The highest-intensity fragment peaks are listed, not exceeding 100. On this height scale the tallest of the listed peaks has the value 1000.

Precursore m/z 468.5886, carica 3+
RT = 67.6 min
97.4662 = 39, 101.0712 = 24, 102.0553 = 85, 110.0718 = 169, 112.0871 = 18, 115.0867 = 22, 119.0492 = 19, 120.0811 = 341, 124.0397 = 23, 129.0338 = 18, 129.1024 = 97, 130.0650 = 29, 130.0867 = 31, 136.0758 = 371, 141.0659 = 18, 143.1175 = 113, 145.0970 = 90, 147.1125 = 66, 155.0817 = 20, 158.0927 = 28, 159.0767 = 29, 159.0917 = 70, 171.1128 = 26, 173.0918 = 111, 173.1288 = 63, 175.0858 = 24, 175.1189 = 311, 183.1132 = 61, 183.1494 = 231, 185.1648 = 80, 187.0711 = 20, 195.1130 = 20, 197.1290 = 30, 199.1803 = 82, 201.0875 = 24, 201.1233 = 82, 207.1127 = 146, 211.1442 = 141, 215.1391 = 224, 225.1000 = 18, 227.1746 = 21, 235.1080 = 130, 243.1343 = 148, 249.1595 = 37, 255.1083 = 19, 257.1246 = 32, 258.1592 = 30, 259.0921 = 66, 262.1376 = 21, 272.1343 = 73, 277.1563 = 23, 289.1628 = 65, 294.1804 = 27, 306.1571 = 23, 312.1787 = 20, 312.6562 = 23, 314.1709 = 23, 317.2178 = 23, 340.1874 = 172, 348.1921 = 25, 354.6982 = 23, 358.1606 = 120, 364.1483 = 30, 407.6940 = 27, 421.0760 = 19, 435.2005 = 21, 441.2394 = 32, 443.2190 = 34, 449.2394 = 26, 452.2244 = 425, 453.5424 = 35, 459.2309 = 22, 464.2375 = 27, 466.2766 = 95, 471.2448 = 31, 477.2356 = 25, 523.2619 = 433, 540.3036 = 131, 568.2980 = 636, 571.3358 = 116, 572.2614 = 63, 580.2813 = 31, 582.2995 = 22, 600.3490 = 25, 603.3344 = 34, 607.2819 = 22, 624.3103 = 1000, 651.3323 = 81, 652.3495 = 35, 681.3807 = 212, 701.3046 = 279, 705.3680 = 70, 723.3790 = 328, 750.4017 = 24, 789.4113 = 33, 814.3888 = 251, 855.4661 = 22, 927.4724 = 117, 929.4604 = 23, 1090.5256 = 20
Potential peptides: {"PIEEVIVTAYNR": 0.99}
Mods: none | Intensity explained: 65% | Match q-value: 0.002 | Protein: Superoxide dismutase (EHO51_08555, A0A3G8M5B5) | Location: 52-63 | Observed mass: 1402.744 Da | Order not fixed by the main ion series: P1-I2, E4-V5
Fragment matches: 102.0553: immonium E, 112.0871: immonium R-NH3, 136.0758: immonium Y, 145.0970: TA-CO internal, 155.0817: TA-H2O internal, 158.0927: y1-NH3, 173.0918: TA internal, 173.1288: VT-CO internal, 175.1189: y1, 183.1132: VT-H2O internal, 183.1494: a2, 201.1233: VT internal, 207.1127: AY-CO internal, 211.1442: b2, 215.1391: IE-CO internal, 235.1080: AY internal, 243.1343: IE internal, 259.0921: EE internal, 262.1376: y4 2+, 272.1343: y2-NH3, 289.1628: y2, 312.6562: y5 2+, 340.1874: b3, 358.1606: EEV internal, 435.2005: y3-NH3, 452.2244: y3, 471.2448: IEEV internal, 523.2619: y4, 540.3036: a5, 568.2980: b5, 607.2819: y5-NH3, 624.3103: y5, 681.3807: b6, 705.3680: y6-H2O, 723.3790: y6

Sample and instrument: Sample source (organism): Methylocystis hydrogenophila. Conditions of this sample: strain: SC2; material: cells. The proteins were cleaved with trypsin. Spectrometer: Q Exactive.